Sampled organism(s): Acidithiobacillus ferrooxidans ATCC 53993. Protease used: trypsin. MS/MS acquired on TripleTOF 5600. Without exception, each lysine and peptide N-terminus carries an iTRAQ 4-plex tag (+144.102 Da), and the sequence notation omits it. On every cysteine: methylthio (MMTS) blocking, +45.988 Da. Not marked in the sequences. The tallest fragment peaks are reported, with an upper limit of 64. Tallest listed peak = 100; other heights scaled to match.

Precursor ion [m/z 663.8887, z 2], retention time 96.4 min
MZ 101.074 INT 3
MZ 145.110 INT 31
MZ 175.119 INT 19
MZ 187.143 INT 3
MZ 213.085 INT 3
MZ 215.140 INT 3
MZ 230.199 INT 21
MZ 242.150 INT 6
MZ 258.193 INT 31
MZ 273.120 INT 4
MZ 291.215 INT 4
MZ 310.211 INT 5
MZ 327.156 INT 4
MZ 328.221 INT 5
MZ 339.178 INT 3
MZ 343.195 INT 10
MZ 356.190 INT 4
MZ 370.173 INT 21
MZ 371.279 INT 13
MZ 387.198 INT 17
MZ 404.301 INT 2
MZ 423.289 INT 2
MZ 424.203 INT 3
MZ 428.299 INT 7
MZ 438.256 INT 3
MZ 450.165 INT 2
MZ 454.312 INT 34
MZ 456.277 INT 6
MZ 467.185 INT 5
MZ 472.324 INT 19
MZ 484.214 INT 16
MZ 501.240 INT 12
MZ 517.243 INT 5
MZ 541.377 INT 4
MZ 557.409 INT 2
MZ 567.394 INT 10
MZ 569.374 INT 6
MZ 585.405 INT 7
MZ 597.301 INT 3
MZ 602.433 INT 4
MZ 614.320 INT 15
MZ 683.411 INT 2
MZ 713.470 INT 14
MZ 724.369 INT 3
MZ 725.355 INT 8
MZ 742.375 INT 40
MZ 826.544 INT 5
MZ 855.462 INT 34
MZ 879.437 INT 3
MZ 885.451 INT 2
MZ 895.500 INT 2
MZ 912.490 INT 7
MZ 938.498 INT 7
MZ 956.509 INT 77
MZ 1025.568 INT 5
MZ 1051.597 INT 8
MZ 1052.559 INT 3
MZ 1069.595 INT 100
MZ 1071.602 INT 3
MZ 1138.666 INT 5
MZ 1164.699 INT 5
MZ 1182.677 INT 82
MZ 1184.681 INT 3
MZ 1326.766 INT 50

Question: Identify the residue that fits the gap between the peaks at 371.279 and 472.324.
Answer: Difference 101.045, in line with threonine (T) (residue mass 101.048).

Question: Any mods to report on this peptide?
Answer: None.

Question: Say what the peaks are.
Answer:
175.119 → y1 +R
387.198 → y3 +PD
501.240 → y4 +N
614.320 → y5 +I
742.375 → y6 +Q
855.462 → y7 +I
956.509 → y8 +T
1069.595 → y9 +I
258.193 → b1 +I
371.279 → b2 +I
472.324 → b3 +T
585.405 → b4 +I
713.470 → b5 +Q
826.544 → b6 +I
273.120 → y2-NH3
370.173 → y3-NH3
484.214 → y4-NH3
597.301 → y5-NH3
724.369 → y6-H2O
725.355 → y6-NH3
938.498 → y8-H2O
1051.597 → y9-H2O
1052.559 → y9-NH3
454.312 → b3-H2O
567.394 → b4-H2O
230.199 → a1
557.409 → a4
187.143 → int(IT-CO)
213.085 → int(PD)
215.140 → int(IT)
242.150 → int(IQ)
310.211 → int(ITI-H2O)
328.221 → int(ITI)
343.195 → int(TIQ)
356.190 → int(QIN)
456.277 → int(ITIQ)
145.110 → whole tag

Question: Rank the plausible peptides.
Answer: IITIQINPDR
Match probability: 0.99
Alternatives: none

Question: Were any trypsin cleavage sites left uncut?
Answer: Count: 0.